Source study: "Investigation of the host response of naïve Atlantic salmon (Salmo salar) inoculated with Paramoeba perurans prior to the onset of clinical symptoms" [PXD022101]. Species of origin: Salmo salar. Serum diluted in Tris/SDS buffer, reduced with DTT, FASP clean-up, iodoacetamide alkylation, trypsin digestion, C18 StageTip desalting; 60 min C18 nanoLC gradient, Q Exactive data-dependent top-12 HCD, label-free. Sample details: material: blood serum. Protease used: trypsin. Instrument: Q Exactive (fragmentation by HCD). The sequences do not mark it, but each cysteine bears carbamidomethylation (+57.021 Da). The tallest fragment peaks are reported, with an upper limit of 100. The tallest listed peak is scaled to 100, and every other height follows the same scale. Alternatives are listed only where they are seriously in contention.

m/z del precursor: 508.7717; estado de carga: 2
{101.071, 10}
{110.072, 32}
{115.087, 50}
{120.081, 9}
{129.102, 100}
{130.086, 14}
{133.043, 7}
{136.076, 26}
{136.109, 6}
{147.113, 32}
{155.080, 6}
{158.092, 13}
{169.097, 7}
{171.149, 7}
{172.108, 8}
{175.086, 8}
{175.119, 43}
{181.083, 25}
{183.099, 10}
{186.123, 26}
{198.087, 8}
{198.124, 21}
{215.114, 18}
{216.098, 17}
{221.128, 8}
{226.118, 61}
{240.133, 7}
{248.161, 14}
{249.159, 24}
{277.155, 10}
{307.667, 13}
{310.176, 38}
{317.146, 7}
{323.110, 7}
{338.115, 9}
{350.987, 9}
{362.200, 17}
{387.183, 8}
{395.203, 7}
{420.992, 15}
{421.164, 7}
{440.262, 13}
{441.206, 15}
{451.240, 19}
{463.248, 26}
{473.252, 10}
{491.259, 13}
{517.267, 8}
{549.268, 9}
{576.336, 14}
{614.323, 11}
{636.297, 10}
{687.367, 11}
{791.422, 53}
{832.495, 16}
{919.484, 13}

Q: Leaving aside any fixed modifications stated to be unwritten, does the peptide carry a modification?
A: No modification to report.

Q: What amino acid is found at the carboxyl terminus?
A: K (lysine).

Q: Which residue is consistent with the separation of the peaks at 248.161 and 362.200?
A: Subtraction gives 114.039, which matches the residue mass of asparagine (N) (114.043).

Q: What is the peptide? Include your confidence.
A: PQSQLTNTK (confidence 0.99)

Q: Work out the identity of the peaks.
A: 101.071 (Imm-Q); 129.102 (y1-H2O); 130.086 (y1-NH3); 147.113 (y1); 198.124 (a2); 226.118 (b2); 248.161 (y2); 317.146 (int. TNT); 362.200 (y3); 441.206 (b4); 451.240 (y8-H2O^2+); 463.248 (y4); 576.336 (y5); 687.367 (y6-NH3); 791.422 (y7); 919.484 (y8)

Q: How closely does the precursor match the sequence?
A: Calculated m/z 508.7722 implies an error of -1.0 ppm.

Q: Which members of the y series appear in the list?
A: y1, y2, y3, y4, y5, y7 and y8.

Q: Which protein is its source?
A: L-rhamnose-binding lectin CSL1 isoform X1 (LOC106608489, A0A1S3SC33), residues 170 to 178.

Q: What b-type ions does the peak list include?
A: b2 and b4.